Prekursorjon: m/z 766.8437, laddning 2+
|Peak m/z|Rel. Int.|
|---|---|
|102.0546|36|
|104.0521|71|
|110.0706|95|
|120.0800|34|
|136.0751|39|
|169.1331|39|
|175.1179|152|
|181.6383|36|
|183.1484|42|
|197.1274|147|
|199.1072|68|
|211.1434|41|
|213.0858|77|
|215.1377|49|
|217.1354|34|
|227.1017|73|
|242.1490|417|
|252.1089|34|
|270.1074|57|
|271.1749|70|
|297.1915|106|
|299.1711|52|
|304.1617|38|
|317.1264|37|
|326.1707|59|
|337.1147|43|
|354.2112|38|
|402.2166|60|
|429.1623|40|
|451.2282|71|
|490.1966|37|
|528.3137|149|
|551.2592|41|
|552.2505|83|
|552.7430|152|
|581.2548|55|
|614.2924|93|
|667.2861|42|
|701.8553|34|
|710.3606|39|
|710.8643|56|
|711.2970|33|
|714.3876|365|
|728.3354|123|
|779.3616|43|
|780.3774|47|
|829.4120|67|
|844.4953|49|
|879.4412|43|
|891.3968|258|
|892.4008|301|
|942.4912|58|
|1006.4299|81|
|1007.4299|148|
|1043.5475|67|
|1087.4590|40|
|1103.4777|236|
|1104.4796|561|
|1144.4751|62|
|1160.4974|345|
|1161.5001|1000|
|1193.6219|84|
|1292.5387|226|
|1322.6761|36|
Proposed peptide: AGLMGPDYNYFER (confidence 99%)
Modified residues: none; Formula: C69H97N17O21S; Monoisotopic mass: 1531.6766 Da; Precursor error: -2.4 ppm; From protein: PLAT domain-containing protein 1 (PLAT1, O65660); Position in protein: 70-82; Species: Arabidopsis thaliana; Cleavage: one end was not made by the enzyme
Ion assignments:
m/z 102.0546: imm(E)
m/z 104.0521: imm(M)
m/z 120.0800: imm(F)
m/z 136.0751: imm(Y)
m/z 175.1179: y(1)
m/z 242.1490: b(3)
m/z 270.1074: internal-GPD
m/z 304.1617: y(2)
m/z 451.2282: y(3)
m/z 552.2505: y(8) 2+
m/z 614.2924: y(4)
m/z 728.3354: y(5)
m/z 891.3968: y(6)
m/z 1006.4299: y(7)
m/z 1103.4777: y(8)
m/z 1160.4974: y(9)

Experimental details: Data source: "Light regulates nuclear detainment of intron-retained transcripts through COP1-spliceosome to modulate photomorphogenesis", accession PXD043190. Organism: Arabidopsis thaliana. The sample: genotype: DCS2 overexpression (YFP tag); treatment: immunoprecipitation bait DCS2 (YFP tag). Enzymatic digestion was performed using trypsin. The measurements used Orbitrap Fusion as the mass spectrometer and HCD for fragmentation.